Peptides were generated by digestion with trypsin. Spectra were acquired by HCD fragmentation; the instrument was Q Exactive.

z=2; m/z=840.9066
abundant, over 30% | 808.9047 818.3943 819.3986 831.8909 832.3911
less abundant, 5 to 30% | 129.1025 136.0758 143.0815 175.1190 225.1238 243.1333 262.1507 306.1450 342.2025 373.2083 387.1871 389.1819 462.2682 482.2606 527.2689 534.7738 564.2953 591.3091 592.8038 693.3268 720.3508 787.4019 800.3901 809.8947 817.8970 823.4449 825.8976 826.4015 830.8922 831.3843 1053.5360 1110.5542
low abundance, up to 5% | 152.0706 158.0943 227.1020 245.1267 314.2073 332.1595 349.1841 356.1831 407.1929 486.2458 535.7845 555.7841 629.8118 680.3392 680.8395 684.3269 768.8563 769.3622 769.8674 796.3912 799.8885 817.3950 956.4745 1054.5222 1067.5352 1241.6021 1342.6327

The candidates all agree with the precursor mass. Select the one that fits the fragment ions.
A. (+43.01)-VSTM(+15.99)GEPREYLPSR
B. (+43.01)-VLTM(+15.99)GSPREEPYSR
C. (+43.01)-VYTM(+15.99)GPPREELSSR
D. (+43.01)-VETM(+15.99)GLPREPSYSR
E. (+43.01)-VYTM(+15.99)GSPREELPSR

Candidate C.

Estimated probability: 0.90
Ions assigned: 136.0758 [imm. Y] | 143.0815 [b1] | 158.0943 [y1-NH3] | 175.1190 [y1] | 245.1267 [y2-NH3] | 262.1507 [y2] | 306.1450 [b2] | 332.1595 [y3-NH3] | 349.1841 [y3] | 389.1819 [b3-H2O] | 407.1929 [b3] | 462.2682 [y4] | 527.2689 [y9-NH3++] | 535.7845 [y9++] | 555.7841 [y10-NH3++] | 564.2953 [y10++] | 591.3091 [y5] | 720.3508 [y6] | 769.8674 [y13++] | 808.9047 [prec-CH4SO++] | 831.8909 [prec-H2O++] | 832.3911 [prec-NH3++] | 956.4745 [y8-NH3] | 1053.5360 [y9-NH3] | 1110.5542 [y10-NH3]